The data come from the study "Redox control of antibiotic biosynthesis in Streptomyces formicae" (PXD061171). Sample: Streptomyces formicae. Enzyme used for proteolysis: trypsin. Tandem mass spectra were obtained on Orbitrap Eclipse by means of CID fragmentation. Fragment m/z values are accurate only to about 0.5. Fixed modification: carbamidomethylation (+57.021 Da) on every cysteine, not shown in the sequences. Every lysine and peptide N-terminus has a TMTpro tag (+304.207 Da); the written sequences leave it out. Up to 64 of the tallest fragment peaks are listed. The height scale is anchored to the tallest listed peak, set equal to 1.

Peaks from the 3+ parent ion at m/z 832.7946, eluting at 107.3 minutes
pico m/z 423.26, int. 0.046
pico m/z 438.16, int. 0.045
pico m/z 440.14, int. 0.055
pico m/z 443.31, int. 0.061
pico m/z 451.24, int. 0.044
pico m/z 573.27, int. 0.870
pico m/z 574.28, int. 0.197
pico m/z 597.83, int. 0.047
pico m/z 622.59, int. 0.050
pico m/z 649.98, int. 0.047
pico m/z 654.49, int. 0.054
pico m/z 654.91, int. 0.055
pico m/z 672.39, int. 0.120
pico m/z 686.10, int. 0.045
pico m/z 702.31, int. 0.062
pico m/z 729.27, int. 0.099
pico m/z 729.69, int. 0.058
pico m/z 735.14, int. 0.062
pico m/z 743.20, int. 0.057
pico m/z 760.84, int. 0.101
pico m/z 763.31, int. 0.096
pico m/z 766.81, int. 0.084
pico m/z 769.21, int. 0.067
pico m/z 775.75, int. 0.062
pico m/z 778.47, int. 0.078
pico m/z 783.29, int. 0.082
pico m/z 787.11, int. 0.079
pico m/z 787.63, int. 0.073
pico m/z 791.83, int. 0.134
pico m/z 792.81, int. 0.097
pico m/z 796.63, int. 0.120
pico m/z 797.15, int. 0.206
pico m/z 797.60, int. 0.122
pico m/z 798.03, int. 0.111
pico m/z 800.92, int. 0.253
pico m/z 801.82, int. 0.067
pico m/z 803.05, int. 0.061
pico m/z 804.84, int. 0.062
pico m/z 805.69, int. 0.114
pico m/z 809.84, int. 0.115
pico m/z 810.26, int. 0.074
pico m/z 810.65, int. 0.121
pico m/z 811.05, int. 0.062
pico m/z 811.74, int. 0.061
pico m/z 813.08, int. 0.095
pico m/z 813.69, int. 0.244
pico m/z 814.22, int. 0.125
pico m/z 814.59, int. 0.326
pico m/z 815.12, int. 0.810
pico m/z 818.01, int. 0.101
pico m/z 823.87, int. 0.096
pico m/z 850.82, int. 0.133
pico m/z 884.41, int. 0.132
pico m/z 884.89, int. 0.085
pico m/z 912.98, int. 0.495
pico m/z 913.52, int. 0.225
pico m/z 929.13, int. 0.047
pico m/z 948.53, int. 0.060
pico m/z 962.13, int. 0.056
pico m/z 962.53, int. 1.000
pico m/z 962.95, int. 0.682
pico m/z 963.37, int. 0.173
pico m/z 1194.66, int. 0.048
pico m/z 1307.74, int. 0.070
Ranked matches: {"IAEPLPVAVIAEM[Oxidation]LGVPEGDR": "90%"}
Modified residues: oxidation on M13
Calculated monoisotopic mass: 2495.3630 Da
Error: -0.4 ppm
Backbone bonds with an ion: 5 of 20
Protein's organism: Streptomyces formicae
Precursor neutral mass: 2495.362 Da
Stretches of unproven order: I1-V9, A11-L14, P17-R21
Peaks accounted for: 573.27 y_5, 672.39 y_6, 729.27 y_7, 1194.66 b_9, 1307.74 b_10, 884.41 b_14(2+), 912.98 b_15(2+), 962.53 b_16(2+), 810.65 b_5-18, 574.28 y_5 isotope